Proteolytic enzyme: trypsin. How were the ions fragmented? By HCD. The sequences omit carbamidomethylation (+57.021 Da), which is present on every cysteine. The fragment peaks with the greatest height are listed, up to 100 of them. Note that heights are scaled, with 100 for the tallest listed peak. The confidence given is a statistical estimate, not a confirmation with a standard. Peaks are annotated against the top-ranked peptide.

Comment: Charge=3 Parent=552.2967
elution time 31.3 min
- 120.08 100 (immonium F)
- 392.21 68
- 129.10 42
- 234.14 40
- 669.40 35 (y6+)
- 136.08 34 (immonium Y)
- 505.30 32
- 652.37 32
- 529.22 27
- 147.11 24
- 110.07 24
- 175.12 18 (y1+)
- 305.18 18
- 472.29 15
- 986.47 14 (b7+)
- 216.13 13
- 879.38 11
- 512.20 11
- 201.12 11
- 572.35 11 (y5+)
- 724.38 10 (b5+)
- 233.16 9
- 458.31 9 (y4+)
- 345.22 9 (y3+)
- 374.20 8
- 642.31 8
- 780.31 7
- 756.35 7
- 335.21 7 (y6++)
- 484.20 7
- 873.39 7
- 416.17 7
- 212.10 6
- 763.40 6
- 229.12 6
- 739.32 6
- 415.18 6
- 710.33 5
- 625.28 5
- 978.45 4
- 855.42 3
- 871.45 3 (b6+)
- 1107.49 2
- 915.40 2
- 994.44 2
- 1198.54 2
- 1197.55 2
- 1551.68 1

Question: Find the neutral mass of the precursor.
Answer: Multiplying (m/z − 1.00728) by 3 gives a neutral mass of 1653.868 Da.

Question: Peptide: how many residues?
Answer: The peptide has 13 residues.

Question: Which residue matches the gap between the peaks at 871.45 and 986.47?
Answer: The distance between the peaks is 115.02, which fits the residue mass of aspartate (D), 115.03.

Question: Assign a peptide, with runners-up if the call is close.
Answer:
1. LYRYQFDPNLGIR (very high, 99%)

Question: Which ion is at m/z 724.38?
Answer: The peak at m/z 724.38 is assigned to b5+, which represents the first 5 residues (LYRYQ), charge 1+.

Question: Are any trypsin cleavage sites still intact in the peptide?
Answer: 1 left uncut: after R3.

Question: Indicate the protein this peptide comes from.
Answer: Proteasome adapter and scaffold protein ECM29 (ECPAS, Q5VYK3), residues 1127 to 1139.

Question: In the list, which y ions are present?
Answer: y1, y3, y4, y5 and y6.